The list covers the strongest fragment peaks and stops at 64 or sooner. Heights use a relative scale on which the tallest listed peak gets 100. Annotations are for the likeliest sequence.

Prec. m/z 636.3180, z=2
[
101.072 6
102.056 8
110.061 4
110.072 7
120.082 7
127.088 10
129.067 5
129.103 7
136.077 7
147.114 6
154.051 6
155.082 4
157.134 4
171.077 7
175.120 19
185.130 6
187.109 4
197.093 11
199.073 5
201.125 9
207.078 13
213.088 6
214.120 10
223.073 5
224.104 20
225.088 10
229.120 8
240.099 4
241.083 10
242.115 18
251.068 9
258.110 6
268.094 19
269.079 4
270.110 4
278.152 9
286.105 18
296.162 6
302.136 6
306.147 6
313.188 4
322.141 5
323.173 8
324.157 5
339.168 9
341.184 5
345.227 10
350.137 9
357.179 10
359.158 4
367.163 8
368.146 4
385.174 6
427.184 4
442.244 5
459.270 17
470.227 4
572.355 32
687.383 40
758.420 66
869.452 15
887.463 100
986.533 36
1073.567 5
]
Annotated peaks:
* 887.46 = y8
* 758.42 = y7
* 687.38 = y6
* 986.53 = y9
* 572.36 = y5
* 175.12 = y1
* 459.27 = y4
* 869.45 = y8-H2O
* 214.12 = internal NV
* 345.23 = y3
* 201.13 = internal VE-CO
* 229.12 = internal VE
* 102.06 = E immonium
* 101.07 = Q immonium
* 442.24 = y4-NH3
Possible identities:
#1 (carb)-QNVEADINGLR (confidence 0.90)
PTMs: carbamylation on the N-terminus
Chemical formula: C51H86N18O20
Monoisotopic mass: 1270.6266 Da
Mass error: -4.0 ppm
Explained intensity: 51%
Cleavages seen: 8 of 10
Protein's organism: Homo sapiens
Residues the ladder does not order: Q1-N2, G9-L10

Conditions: In terms of species, the sample is from Homo sapiens. Sample details: material: saliva; clinical group: healthy; fraction: 1. Fragmentation = HCD.